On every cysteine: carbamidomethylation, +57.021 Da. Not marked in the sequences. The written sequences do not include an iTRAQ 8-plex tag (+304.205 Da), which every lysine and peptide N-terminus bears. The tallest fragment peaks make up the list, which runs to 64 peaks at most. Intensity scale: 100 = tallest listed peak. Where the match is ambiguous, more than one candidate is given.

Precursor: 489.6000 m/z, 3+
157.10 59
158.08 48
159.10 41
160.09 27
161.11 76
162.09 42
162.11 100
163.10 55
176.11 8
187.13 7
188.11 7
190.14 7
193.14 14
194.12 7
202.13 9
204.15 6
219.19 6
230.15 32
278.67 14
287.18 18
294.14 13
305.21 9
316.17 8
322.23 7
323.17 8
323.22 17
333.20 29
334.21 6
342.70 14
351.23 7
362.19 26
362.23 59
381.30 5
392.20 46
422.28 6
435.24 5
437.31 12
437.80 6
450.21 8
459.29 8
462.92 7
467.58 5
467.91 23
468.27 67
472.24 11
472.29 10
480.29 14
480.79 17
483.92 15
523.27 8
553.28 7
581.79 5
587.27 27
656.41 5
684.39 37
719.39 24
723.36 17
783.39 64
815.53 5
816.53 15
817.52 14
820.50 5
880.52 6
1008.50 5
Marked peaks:
- 450.21: y4
- 587.27: y5 +H
- 294.14: y5^2+
- 783.39: y7 +PV
- 392.20: y7^2+
- 1008.50: y9 +PQ
- 553.28: y10^2+ +P
- 362.23: b1 +G
- 459.29: b2 +P
- 684.39: b4 +PQ
- 880.52: b6 +PV
- 523.27: y5-CH4SO
- 719.39: y7-CH4SO
- 468.27: precursor-CH4SO^3+
- 483.92: precursor-NH3^3+
- 323.17: internal PPQ
- 305.21: intact tag
Rank 1: GPPQPVHM(ox)AGR - 99%
PTMs: oxidation on M8; Formula: C56[13C]7H103N20[15N]O17S; Calculated mass: 1465.7767 Da; Mass error: +1.0 ppm; Bonds covered: 5 of 10; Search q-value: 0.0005; Protein: Diacylglycerol O-acyltransferase (PTTT1_LOCUS11869, A0A8J9SHP6); Protein positions: 414-424; Species: Phaeodactylum tricornutum; Observed mass: 1465.778 Da; Stretches of unproven order: P3-Q4, P5-V6, M8-R11

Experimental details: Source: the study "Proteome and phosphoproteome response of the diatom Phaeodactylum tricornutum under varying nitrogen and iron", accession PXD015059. The analysed material came from Phaeodactylum tricornutum. Sample conditions: material: cells. The digesting enzyme was trypsin. The data come from LTQ Orbitrap Velos.